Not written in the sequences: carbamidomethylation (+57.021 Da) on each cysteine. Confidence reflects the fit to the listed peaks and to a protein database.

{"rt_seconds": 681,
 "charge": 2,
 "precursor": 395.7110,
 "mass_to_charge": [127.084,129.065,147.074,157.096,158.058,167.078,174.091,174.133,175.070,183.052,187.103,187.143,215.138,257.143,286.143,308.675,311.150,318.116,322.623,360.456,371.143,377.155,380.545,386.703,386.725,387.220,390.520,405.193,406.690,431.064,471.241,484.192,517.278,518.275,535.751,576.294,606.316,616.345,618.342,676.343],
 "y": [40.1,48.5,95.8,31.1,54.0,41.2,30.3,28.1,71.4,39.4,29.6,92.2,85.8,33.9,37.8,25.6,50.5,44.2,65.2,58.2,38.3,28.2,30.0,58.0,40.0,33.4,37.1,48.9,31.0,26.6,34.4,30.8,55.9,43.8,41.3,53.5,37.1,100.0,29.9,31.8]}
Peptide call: SSVLCPK
How sure: 0.80
Other possibilities: SSVGERR - 0.15
What each peak is (best match):
| m/z | ion |
|---|---|
| 517.278 | y4 |
| 616.345 | y5 |
| 308.675 | y5 2+ |
| 175.070 | b2 |
| 387.220 | b4 |
| 147.074 | a2 |
| 386.703 | prec-H2O 2+ |

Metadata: Species: Homo sapiens. Experimental condition: strain: HepaRG; material: differentiated HepaRG cells; genotype: vector control. Digestion protease: trypsin. Mass spectrometer: 6550 iFunnel Q-TOF LC/MS.